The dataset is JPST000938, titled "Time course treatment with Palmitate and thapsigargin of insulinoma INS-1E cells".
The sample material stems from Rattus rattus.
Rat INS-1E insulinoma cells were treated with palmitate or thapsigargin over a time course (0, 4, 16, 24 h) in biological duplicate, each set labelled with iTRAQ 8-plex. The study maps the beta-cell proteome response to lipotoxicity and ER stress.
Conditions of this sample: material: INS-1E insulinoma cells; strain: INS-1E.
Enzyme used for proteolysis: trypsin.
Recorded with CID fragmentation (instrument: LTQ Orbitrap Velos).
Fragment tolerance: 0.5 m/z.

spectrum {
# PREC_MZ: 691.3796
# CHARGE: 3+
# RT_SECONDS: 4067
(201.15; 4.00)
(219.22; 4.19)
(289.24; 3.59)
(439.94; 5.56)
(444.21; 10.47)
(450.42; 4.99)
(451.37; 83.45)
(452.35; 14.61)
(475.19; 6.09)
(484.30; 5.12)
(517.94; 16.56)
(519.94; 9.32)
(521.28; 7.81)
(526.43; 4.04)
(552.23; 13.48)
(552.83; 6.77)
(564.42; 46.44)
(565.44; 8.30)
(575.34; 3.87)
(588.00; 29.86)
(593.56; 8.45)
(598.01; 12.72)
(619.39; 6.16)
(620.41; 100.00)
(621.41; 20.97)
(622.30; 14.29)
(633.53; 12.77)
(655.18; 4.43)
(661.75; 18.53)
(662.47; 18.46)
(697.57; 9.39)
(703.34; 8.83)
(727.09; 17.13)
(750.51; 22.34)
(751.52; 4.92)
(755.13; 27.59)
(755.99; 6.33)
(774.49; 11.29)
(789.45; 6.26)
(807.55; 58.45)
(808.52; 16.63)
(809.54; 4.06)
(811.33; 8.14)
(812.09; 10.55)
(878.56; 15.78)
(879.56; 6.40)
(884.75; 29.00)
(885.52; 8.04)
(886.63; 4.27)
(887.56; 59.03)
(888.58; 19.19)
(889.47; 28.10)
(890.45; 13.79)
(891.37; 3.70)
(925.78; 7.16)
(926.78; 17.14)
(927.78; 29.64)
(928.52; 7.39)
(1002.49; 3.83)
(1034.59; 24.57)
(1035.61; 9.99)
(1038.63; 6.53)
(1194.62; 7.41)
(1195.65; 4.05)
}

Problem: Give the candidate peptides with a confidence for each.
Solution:
1) (+304.21)-SEVPGIFC(+57.02)AGADLK(+304.21) - 99%

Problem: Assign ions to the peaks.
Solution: y6++ = 439.94 | y1 = 451.37 | y1 M+1 = 452.35 | b7++ = 517.94 | y7++ = 519.94 | b2 = 521.28 | y2 = 564.42 | y2 M+1 = 565.44 | y8++ = 593.56 | b8++ = 598.01 | b3 = 620.41 | b3 M+1 = 621.41 | b9++ = 633.53 | b10++ = 661.75 | b11++ = 697.57 | y11++ = 727.09 | y4 = 750.51 | y4 M+1 = 751.52 | b12++ = 755.13 | b5 = 774.49 | y5-H2O = 789.45 | y5 = 807.55 | y5 M+1 = 808.52 | b13++ = 811.33 | y6 = 878.56 | y6 M+1 = 879.56 | b6 = 887.56 | b6 M+1 = 888.58 | b7 = 1034.59 | b7 M+1 = 1035.61 | y7 = 1038.63 | b8 = 1194.62 | b8 M+1 = 1195.65

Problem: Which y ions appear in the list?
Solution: y1, y2, y4, y5, y6, y7, y8 and y11.

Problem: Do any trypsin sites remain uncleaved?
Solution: None present.